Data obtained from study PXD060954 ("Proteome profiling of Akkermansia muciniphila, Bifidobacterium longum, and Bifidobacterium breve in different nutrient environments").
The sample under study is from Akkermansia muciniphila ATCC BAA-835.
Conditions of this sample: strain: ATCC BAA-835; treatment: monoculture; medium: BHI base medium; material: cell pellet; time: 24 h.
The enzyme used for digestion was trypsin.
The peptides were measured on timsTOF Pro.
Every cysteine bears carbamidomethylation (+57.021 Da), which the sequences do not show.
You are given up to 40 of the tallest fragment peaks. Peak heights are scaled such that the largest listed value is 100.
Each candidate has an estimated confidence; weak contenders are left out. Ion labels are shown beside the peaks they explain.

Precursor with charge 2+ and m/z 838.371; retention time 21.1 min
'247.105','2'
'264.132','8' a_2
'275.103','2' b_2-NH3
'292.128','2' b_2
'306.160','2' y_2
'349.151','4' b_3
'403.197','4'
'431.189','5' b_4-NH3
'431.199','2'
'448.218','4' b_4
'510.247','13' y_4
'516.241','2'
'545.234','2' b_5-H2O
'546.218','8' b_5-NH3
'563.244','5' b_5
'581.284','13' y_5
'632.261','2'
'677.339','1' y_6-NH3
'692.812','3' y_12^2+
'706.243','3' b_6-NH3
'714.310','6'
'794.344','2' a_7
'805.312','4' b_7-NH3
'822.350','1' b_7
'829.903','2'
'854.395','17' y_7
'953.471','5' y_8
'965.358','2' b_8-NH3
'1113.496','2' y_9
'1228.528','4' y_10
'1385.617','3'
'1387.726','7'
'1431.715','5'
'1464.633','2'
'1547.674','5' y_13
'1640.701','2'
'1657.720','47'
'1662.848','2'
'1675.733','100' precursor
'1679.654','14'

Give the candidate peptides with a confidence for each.
QYGVDCVCLAGFMR
P(correct): 0.99
Other contenders: none

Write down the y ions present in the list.
y2, y4, y5, y7, y8, y9, y10, y12 and y13.

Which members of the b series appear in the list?
b2, b3, b4, b5 and b7.

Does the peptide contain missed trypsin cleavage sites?
Missed sites: 0.